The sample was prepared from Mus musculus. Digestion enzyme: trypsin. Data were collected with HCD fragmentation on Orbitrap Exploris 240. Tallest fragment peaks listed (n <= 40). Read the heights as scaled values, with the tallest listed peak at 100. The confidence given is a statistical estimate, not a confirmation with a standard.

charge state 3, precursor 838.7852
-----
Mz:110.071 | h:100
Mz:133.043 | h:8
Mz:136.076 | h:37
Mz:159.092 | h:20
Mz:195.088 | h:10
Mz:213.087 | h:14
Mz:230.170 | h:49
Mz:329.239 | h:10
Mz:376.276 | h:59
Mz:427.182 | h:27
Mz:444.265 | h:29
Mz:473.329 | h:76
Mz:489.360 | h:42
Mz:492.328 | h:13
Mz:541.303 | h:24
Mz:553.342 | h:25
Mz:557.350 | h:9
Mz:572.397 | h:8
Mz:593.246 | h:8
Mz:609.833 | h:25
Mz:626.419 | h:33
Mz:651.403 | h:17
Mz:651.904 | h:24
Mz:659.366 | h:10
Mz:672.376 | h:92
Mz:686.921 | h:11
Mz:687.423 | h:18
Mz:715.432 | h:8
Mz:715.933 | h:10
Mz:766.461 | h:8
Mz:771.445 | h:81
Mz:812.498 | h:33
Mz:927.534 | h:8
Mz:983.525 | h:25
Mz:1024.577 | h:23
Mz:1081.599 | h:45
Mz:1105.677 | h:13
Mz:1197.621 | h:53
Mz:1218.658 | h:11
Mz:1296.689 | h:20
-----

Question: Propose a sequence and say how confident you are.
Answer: (+229.16)-VDIDVPDVDVHGPDWHLK(+229.16), 0.99

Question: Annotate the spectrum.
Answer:
110.071: immonium H
672.376: b4
771.445: b5
376.276: y1
1197.621: b9
230.170: cleaved tag
1081.599: y7
489.360: y2
626.419: y3
812.498: y4
444.265: b2
427.182: int. DVPD
983.525: b7
609.833: y8++
541.303: y7++
1024.577: y6
159.092: immonium W
1296.689: b10
213.087: int. PD
1218.658: y8
195.088: int. HG
659.366: y9++
329.239: b1
557.350: b3

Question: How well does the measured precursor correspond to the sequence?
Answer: Theoretical m/z 838.7846; mass error +0.7 ppm.

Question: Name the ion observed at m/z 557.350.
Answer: The ion b3 accounts for m/z 557.350: the first 3 residues (VDI), charge 1+.

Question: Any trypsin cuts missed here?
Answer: Zero missed sites.